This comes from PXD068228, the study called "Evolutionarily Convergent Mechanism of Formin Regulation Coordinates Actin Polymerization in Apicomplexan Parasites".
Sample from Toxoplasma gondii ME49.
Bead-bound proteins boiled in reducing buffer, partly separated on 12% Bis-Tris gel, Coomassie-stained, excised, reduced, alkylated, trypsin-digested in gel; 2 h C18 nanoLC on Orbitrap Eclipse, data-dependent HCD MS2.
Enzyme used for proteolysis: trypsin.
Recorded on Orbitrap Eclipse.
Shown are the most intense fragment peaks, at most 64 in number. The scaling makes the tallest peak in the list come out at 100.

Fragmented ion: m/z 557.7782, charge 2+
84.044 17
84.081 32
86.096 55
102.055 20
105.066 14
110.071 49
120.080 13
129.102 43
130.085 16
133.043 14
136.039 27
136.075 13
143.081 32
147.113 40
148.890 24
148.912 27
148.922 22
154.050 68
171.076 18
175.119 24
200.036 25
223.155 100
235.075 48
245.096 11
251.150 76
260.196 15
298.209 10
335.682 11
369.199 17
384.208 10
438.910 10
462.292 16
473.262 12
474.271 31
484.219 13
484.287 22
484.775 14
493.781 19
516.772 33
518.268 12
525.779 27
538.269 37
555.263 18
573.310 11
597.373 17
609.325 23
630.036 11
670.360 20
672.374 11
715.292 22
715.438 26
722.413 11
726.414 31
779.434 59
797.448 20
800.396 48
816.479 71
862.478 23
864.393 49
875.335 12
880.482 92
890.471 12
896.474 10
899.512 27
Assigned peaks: {"147.113": "y1+", "260.196": "y2+", "462.292": "y4+", "609.325": "y5+", "722.413": "y6+", "779.434": "y7+", "880.482": "y8+", "235.075": "b2+", "129.102": "y1-H2O+", "130.085": "y1-NH3+", "715.438": "y7-CH4SO+", "816.479": "y8-CH4SO+", "862.478": "y8-H2O+", "171.076": "b2-CH4SO+", "525.779": "parent-CH4SO++", "84.081": "imm. K-NH3", "86.096": "imm. L/I"}
Candidate peptides: {"SM(ox)TGLM(ox)TTLK": "high, 99%"}
Mods: oxidation on M2 and oxidation on M6 | Elemental formula: C45H83N11O17S2 | Bonds covered: 7 of 9 | Source protein: Myosin H (TGME49_243250, A0A125YQD4) | Taxon: Toxoplasma gondii | Stretches of unproven order: S1-M2